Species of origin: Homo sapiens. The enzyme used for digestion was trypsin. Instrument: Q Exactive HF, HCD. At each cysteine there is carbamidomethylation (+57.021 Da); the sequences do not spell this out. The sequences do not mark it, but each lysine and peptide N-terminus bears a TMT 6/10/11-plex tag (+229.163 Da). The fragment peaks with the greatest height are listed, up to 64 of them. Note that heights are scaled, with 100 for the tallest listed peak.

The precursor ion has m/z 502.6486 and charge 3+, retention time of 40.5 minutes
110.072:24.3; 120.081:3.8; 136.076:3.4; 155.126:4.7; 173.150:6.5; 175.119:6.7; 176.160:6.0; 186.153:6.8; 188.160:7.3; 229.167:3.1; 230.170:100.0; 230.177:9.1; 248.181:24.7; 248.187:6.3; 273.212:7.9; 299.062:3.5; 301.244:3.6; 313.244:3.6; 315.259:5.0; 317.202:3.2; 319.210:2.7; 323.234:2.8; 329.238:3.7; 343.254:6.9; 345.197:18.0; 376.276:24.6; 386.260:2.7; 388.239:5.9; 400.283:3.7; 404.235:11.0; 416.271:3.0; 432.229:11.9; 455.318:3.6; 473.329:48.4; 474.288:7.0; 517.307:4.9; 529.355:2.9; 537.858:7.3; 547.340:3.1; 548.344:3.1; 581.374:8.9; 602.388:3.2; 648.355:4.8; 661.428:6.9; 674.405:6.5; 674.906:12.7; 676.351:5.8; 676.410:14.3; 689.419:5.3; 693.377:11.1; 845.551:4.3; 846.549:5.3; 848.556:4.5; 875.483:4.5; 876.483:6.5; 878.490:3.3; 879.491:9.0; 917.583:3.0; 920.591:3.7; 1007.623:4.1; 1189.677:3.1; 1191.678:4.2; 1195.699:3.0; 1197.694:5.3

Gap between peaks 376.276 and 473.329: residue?
The gap equals 97.053 and corresponds to proline (P), which has a residue mass of 97.053.

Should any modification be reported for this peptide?
No, none to report.

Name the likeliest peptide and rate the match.
DSPFKPK
Confidence: confident
Could also be: none

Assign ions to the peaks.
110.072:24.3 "?"; 120.081:3.8 "Imm-F"; 136.076:3.4 "?"; 155.126:4.7 "?"; 173.150:6.5 "?"; 175.119:6.7 "?"; 176.160:6.0 "?"; 186.153:6.8 "?"; 188.160:7.3 "?"; 229.167:3.1 "?"; 230.170:100.0 "whole tag"; 230.177:9.1 "?"; 248.181:24.7 "?"; 248.187:6.3 "?"; 273.212:7.9 "?"; 299.062:3.5 "?"; 301.244:3.6 "?"; 313.244:3.6 "?"; 315.259:5.0 "?"; 317.202:3.2 "a(1)"; 319.210:2.7 "?"; 323.234:2.8 "?"; 329.238:3.7 "?"; 343.254:6.9 "?"; 345.197:18.0 "b(1)"; 376.276:24.6 "y(1)"; 386.260:2.7 "?"; 388.239:5.9 "?"; 400.283:3.7 "?"; 404.235:11.0 "a(2)"; 416.271:3.0 "?"; 432.229:11.9 "b(2)"; 455.318:3.6 "y(2)-H2O"; 473.329:48.4 "y(2)"; 474.288:7.0 "?"; 517.307:4.9 "b(5)(2+)"; 529.355:2.9 "?"; 537.858:7.3 "y(5)(2+)"; 547.340:3.1 "?"; 548.344:3.1 "?"; 581.374:8.9 "y(6)(2+)"; 602.388:3.2 "PFK internal"; 648.355:4.8 "a(4)"; 661.428:6.9 "?"; 674.405:6.5 "?"; 674.906:12.7 "?"; 676.351:5.8 "b(4)"; 676.410:14.3 "?"; 689.419:5.3 "SPFK internal"; 693.377:11.1 "?"; 845.551:4.3 "?"; 846.549:5.3 "?"; 848.556:4.5 "?"; 875.483:4.5 "?"; 876.483:6.5 "?"; 878.490:3.3 "?"; 879.491:9.0 "?"; 917.583:3.0 "?"; 920.591:3.7 "?"; 1007.623:4.1 "?"; 1189.677:3.1 "?"; 1191.678:4.2 "?"; 1195.699:3.0 "?"; 1197.694:5.3 "?"